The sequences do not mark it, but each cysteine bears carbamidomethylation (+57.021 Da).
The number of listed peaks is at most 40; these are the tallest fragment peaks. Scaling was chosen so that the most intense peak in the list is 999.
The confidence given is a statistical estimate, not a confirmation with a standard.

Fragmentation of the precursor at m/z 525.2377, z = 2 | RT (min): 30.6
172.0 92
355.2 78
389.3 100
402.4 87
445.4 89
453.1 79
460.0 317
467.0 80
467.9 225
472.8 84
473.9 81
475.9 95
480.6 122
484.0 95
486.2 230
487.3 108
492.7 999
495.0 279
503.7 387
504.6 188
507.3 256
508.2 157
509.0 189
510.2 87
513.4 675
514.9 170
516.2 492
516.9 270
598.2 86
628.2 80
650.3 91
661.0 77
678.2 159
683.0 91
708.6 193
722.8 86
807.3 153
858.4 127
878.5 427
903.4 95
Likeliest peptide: (carb)-QAEECITR
How sure: 80%
Fragment annotation:
172.0 92 b(1)
355.2 78 b(3)-NH3
389.3 100 y(3)
402.4 87 n/a
445.4 89 n/a
453.1 79 n/a
460.0 317 n/a
467.0 80 n/a
467.9 225 n/a
472.8 84 n/a
473.9 81 n/a
475.9 95 n/a
480.6 122 n/a
484.0 95 n/a
486.2 230 n/a
487.3 108 n/a
492.7 999 n/a
495.0 279 n/a
503.7 387 n/a
504.6 188 n/a
507.3 256 n/a
508.2 157 n/a
509.0 189 n/a
510.2 87 n/a
513.4 675 n/a
514.9 170 n/a
516.2 492 parent-H2O²⁺
516.9 270 n/a
598.2 86 n/a
628.2 80 n/a
650.3 91 n/a
661.0 77 b(5)
678.2 159 y(5)
683.0 91 n/a
708.6 193 n/a
722.8 86 n/a
807.3 153 y(6)
858.4 127 b(7)-NH3
878.5 427 y(7)
903.4 95 n/a

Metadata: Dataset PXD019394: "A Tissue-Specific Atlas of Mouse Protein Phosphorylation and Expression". Taxonomy: Mus musculus. Sample conditions: run type: fraction series; material: testis; extract: phosphopeptides, SCX-IMAC enrichment; fraction: 3. Enzyme used for proteolysis: trypsin. The peptide ions were fragmented by CID; the mass spectrometer was LTQ Orbitrap. MS2 resolution: low (0.5 m/z tolerance).